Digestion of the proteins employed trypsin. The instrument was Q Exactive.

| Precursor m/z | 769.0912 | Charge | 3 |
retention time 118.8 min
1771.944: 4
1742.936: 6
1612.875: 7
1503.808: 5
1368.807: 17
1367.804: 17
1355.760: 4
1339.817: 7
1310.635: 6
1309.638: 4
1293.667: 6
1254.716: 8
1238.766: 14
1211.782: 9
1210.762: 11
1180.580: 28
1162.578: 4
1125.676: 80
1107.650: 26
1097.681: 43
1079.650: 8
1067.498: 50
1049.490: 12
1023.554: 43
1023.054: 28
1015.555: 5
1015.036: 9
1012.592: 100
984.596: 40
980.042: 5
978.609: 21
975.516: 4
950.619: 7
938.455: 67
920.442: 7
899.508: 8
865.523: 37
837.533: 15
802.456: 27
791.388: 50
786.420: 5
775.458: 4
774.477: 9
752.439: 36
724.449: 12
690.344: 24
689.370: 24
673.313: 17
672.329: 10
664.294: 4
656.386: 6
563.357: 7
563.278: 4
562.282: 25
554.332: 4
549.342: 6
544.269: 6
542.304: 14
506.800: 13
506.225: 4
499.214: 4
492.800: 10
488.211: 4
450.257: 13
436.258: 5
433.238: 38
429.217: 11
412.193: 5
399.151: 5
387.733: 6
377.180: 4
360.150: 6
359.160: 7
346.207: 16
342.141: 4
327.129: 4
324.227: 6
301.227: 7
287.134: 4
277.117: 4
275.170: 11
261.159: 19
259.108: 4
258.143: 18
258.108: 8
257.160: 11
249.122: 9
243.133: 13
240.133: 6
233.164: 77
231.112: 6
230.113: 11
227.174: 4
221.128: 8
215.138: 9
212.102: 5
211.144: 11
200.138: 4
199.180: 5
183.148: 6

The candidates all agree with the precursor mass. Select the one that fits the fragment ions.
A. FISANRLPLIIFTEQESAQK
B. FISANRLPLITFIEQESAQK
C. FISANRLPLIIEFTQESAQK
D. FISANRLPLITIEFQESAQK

(C)
In terms of matched b and y ions, the counts are 20 for A, 17 for B, 22 for C and 18 for D.

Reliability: confident
Peaks accounted for: 275.170 -> y2 +QK | 346.207 -> y3 +A | 433.238 -> y4 +S | 562.282 -> y5 +E | 690.344 -> y6 +Q | 791.388 -> y7 +T | 938.455 -> y8 +F | 1067.498 -> y9 +E | 1180.580 -> y10 +I | 1293.667 -> y11 +I | 1503.808 -> y13 +PL | 1023.054 -> y18²⁺ | 261.159 -> b2 +FI | 689.370 -> b6 | 802.456 -> b7 +L | 899.508 -> b8 +P | 450.257 -> b8²⁺ | 1012.592 -> b9 +L | 506.800 -> b9²⁺ | 1125.676 -> b10 +I | 1238.766 -> b11 +I | 1367.804 -> b12 +E | 257.160 -> y2-H2O | 258.143 -> y2-NH3 | 544.269 -> y5-H2O | 672.329 -> y6-H2O | 673.313 -> y6-NH3 | 920.442 -> y8-H2O | 1049.490 -> y9-H2O | 1162.578 -> y10-H2O | 554.332 -> b10-H2O²⁺ | 233.164 -> a2 | 984.596 -> a9 | 1097.681 -> a10 | 1210.762 -> a11 | 183.148 -> int(LP-CO) | 199.180 -> int(LI-CO) | 211.144 -> int(LP) | 212.102 -> int(TQ-H2O) | 215.138 -> int(IE-CO) | 221.128 -> int(FT-CO) | 227.174 -> int(LI) | 230.113 -> int(TQ) | 231.112 -> int(FT-H2O) | 243.133 -> int(IE) | 249.122 -> int(FT) | 258.108 -> int(QE) | 259.108 -> int(EF-H2O) | 277.117 -> int(EF) | 287.134 -> int(SAQ) | 324.227 -> int(LPL) | 377.180 -> int(FTQ) | 429.217 -> int(SANR) | 506.225 -> int(EFTQ) | 1023.554 -> y18²⁺ iso1 | 1368.807 -> b12 iso1